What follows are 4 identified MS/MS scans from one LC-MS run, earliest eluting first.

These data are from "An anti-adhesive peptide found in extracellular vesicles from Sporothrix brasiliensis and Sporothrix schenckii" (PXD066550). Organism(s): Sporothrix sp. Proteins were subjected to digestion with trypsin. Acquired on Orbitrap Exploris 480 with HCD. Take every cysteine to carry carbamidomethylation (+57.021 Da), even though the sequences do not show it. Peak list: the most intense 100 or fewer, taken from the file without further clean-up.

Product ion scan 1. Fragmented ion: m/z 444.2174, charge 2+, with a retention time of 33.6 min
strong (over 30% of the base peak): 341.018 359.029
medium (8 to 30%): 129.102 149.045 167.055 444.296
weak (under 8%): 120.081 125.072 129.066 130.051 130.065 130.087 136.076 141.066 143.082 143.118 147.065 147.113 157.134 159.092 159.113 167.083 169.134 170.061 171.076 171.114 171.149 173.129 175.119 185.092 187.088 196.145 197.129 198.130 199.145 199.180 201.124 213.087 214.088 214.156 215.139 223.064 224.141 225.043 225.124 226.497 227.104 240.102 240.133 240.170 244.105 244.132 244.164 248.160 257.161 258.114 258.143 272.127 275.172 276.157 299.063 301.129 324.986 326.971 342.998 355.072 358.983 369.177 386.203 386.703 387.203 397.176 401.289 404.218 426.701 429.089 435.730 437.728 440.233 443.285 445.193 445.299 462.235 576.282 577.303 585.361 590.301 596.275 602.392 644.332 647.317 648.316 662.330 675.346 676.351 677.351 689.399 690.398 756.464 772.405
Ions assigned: 147.113 y1 +K, 276.157 y2 +E, 462.235 y3 +W, 576.282 y4 +N, 675.346 y5 +V, 772.405 y6 +P, 213.087 b2 +DP, 129.102 y1-18, 130.087 y1-17, 258.143 y2-18, 185.092 a2, 159.092 imm. W, 214.088 b2 M+1, 676.351 y5 M+1
Putative peptide: DPVNWEK, 90%
Intensity explained: 11%

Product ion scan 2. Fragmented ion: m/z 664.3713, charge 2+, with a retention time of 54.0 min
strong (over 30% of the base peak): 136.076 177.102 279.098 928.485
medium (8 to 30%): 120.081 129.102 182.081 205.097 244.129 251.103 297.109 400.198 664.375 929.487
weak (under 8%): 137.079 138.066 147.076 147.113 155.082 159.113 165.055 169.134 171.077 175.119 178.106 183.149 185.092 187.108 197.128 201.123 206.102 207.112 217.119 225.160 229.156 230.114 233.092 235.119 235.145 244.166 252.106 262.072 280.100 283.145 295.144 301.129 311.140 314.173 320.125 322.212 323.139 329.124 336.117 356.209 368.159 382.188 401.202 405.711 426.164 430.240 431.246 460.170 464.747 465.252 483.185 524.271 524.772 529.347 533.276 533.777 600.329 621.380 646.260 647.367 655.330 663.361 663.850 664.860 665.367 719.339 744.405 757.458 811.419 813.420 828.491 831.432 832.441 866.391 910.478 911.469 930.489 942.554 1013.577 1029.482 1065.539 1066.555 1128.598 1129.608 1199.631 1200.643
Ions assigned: 175.119 y1 +R, 529.347 y4 +LIQ, 757.458 y6 +LD, 828.491 y7 +A, 942.554 y8 +N, 1013.577 y9 +A, 1128.598 y10 +D, 1199.631 y11 +A, 600.329 y11^2, 400.198 b8^2, 664.375 p^2, 1129.608 y10 M+1, 1200.643 y11 M+1
Putative peptide: KADANALDLIQR, 90%
Intensity explained: 11%

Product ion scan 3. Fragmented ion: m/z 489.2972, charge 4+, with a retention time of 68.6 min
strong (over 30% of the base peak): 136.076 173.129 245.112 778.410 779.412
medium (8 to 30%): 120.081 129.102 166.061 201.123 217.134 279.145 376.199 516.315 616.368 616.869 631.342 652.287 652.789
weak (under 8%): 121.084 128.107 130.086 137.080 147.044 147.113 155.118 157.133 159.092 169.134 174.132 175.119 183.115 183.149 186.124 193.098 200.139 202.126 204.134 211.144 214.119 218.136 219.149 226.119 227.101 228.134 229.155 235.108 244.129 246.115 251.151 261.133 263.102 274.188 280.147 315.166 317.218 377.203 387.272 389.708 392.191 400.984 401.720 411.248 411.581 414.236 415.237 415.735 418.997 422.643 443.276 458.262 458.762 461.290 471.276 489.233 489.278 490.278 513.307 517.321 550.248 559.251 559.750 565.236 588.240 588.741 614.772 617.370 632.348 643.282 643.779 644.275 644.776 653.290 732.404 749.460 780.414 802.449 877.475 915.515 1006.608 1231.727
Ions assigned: 147.113 y1 +K, 204.134 y2 +G, 317.218 y3 +I, 1006.608 y9, 1231.727 y11 +PQ, 616.368 y11^2, 411.248 y11^3, 201.123 b2 +VT, 414.236 b4 +VN, 513.307 b5 +V, 129.102 y1-18, 130.086 y1-17, 186.124 y2-18, 183.115 b2-18, 173.129 a2, 315.166 int(TVN), 461.290 int(PHII), 174.132 a2 M+1, 202.126 b2 M+1, 411.581 y11^3 M+1, 616.869 y11^2 M+1, 617.370 y11^2 M+2
Putative peptide: VTVNVPIPQSVRPHIIGK, 99%
Intensity explained: 27%

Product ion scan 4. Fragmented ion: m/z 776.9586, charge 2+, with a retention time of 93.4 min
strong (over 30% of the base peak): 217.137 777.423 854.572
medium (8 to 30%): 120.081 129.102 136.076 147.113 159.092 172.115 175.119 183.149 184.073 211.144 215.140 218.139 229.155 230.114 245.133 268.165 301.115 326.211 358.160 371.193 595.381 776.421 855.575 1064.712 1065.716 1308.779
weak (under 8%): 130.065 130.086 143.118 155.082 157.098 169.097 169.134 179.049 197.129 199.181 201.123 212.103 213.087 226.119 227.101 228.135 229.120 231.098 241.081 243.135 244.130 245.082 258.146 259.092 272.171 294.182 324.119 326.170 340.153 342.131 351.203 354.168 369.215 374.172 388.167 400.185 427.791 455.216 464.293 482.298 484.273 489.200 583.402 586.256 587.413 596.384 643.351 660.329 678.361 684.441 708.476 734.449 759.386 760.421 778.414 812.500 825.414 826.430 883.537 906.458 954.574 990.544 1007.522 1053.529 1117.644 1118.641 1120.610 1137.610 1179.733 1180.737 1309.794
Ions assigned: 147.113 y1 +K, 587.413 y5, 854.572 y8 +PAV, 427.791 y8^2, 1064.712 y10 +PI, 1179.733 y11 +D, 1308.779 y12 +E, 245.133 b2 +MI, 374.172 b3 +E, 489.200 b4 +D, 586.256 b5 +P, 129.102 y1-18, 130.086 y1-17, 217.137 a2, 268.165 int(PAV), 324.119 int(EDP-18), 326.170 int(DPI), 340.153 int(IED-18), 342.131 int(EDP), 358.160 int(IED), 369.215 int(PAVT), 455.216 int(IEDP), 482.298 int(PAVTL), 595.381 int(PAVTLL), 218.139 a2 M+1, 596.384 int(PAVTLL) M+1, 855.575 y8 M+1, 1065.716 y10 M+1, 1180.737 y11 M+1, 1309.794 y12 M+1
Putative peptide: MIEDPIPAVTLLIK, 99%
Intensity explained: 42%